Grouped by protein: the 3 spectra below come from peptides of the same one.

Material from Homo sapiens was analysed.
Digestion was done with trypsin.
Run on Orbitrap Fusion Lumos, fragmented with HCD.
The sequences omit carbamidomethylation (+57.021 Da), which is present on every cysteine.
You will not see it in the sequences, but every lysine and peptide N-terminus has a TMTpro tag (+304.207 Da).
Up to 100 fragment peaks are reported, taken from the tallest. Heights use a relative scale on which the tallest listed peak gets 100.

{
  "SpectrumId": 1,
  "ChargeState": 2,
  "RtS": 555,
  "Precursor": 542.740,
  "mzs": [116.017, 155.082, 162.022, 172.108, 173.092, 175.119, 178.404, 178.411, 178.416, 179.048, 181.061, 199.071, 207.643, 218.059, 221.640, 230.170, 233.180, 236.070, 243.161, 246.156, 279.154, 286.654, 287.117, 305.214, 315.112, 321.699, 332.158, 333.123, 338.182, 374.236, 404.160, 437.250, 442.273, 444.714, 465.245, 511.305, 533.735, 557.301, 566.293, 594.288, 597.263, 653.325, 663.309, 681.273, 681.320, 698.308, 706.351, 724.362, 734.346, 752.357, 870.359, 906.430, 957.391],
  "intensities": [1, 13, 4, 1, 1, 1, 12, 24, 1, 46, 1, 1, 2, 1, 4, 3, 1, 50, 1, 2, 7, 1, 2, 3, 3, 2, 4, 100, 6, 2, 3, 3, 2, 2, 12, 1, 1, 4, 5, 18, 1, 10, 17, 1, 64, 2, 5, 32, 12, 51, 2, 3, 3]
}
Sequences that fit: {"CESAPGC": "99%"}
What each peak is: y1 (179.048); y2 (236.070); y3 (333.123); y4 (404.160); b1 (465.245); b2 (594.288); b3 (681.320); b4 (752.357); b6 (906.430); y2-H2O (218.059); y3-H2O (315.112); b3-H2O (663.309); b4-H2O (734.346); a1 (437.250); a2 (566.293); a3 (653.325); a4 (724.362); parent-H2O(2+) (533.735); internal-PG (155.082); whole tag (305.214)

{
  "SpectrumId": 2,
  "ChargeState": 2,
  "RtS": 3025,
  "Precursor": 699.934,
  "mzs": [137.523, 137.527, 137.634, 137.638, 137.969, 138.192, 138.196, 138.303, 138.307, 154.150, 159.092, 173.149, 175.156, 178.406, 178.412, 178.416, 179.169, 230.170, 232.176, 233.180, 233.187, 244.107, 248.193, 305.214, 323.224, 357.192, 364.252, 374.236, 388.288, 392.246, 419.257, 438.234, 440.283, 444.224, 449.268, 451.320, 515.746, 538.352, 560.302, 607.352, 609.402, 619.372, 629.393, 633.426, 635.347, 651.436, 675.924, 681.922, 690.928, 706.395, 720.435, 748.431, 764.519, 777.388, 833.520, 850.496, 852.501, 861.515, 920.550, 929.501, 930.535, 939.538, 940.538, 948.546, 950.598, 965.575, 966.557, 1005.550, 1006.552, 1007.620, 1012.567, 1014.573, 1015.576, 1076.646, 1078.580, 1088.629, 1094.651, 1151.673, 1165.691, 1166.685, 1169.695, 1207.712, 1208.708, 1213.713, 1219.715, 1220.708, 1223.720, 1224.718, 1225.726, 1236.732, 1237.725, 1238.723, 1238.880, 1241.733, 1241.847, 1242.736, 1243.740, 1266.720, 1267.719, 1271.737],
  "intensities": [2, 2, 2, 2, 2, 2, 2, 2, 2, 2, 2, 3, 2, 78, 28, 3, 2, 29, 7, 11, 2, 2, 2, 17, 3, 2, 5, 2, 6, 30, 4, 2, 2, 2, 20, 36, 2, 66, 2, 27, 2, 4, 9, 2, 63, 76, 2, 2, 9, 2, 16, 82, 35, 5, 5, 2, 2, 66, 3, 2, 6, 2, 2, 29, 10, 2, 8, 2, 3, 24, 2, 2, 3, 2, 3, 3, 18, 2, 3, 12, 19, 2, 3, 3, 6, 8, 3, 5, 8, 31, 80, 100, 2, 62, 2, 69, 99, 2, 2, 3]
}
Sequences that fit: {"SGWILSK": "99%"}
What each peak is: y1 (451.320); y2 (538.352); y3 (651.436); y4 (764.519); y5 (950.598); y6 (1007.620); b1 (392.246); b2 (449.268); b3 (635.347); b4 (748.431); b5 (861.515); b6 (948.546); y3-H2O (633.426); b6-H2O (930.535); a1 (364.252); a3 (607.352); a4 (720.435); a5 (833.520); a6 (920.550); parent-H2O(2+) (690.928); internal-GW (244.107); internal-GWI (357.192); imm. W (159.092); whole tag (305.214)

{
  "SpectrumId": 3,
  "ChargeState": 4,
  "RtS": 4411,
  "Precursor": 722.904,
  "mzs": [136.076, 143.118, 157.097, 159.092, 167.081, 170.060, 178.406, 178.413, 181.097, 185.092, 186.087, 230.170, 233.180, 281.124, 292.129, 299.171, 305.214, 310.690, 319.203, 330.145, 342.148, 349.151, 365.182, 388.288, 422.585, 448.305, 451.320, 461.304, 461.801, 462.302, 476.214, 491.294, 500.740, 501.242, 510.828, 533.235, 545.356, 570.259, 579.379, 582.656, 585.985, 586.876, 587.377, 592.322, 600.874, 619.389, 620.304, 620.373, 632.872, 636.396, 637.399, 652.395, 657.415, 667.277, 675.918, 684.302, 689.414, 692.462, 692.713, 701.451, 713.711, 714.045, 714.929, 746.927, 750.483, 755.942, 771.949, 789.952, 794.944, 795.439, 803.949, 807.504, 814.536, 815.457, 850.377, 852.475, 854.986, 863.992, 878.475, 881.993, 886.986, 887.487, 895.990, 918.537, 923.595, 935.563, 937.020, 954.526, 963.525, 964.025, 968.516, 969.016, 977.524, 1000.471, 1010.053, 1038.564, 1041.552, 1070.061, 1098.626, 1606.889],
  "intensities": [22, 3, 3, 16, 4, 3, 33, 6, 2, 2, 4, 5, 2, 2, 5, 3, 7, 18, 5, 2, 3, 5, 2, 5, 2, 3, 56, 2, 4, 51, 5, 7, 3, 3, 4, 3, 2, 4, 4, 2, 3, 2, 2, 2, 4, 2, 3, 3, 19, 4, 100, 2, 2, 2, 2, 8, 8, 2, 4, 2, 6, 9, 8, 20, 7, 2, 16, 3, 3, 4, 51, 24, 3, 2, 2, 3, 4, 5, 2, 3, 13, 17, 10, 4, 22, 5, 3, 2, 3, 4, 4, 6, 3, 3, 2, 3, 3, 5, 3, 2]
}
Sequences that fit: {"WKPPM(ox)IDNPSYQGIWK": "98%"}
What each peak is: y1 (451.320); y2 (637.399); y2(2+) (319.203); y3 (750.483); y4 (807.504); y5 (935.563); y6 (1098.626); b1 (491.294); b2 (923.595); b2(2+) (462.302); b3(2+) (510.828); b5(2+) (632.872); b6(2+) (689.414); b7(2+) (746.927); b8 (1606.889); b8(2+) (803.949); b9(2+) (852.475); b10(2+) (895.990); b11(2+) (977.524); b12(2+) (1041.552); b13(2+) (1070.061); y2-H2O (619.389); y2-NH3 (620.373); y2-NH3(2+) (310.690); y5-NH3 (918.537); b8-H2O(2+) (794.944); b8-NH3(2+) (795.439); b10-H2O(2+) (886.986); b11-H2O(2+) (968.516); b11-NH3(2+) (969.016); internal-PS-CO (157.097); internal-PS-H2O (167.081); internal-PS (185.092); internal-QG (186.087); internal-YQ (292.129); internal-QGI (299.171); internal-PPM(ox) (342.148); internal-YQG (349.151); internal-PSYQ (476.214); internal-PSYQG (533.235); internal-PPM(ox)ID (570.259); internal-PPM(ox)IDN (684.302); imm. Y (136.076); imm. W (159.092); whole tag (305.214); b10-H2O(2+) 13C (887.487)

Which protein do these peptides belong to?
Calnexin (CANX, P27824).

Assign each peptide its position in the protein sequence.
SGWILSK (81-87), CESAPGC (360-366), WKPPMIDNPSYQGIWK (383-398).

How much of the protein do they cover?
5% coverage, from 30 of 592 residues.